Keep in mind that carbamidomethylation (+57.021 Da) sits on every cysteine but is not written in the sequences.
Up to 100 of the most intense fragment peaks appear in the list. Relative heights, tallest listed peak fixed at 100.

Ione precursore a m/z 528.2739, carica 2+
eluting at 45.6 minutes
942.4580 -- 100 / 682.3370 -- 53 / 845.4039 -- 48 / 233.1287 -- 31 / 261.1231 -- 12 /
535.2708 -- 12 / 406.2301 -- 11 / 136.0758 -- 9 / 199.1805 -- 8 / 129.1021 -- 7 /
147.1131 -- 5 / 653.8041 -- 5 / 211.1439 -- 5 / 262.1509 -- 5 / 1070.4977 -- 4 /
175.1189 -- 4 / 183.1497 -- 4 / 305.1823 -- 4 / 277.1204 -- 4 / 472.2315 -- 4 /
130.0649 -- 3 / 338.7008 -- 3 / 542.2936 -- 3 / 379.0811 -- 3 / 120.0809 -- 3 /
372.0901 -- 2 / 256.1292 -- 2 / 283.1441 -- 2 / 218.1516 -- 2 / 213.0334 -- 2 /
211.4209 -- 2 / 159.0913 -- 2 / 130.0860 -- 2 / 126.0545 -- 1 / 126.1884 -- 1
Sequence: IPYFETSAK (almost certain, 99%)
Precursor mass error: -0.3 ppm | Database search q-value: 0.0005 | From protein: Ras-related protein Rab-7a (RAB7A, P51149) | Residues the ladder does not order: none
Labelled peaks: 120.0809 imm. F, 129.1021 y1-H2O, 130.0860 y1-NH3, 136.0758 imm. Y, 147.1131 y1, 183.1497 a2, 211.1439 b2, 218.1516 y2, 233.1287 int(PY-CO), 261.1231 int(PY), 277.1204 int(FE), 305.1823 y3, 406.2301 y4, 535.2708 y5, 682.3370 y6, 845.4039 y7, 942.4580 y8

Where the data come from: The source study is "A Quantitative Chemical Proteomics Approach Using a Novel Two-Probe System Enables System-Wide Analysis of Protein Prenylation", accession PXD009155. The study's record names Homo sapiens and Mus musculus. Proteins were subjected to digestion with trypsin. Source instrument: Q Exactive.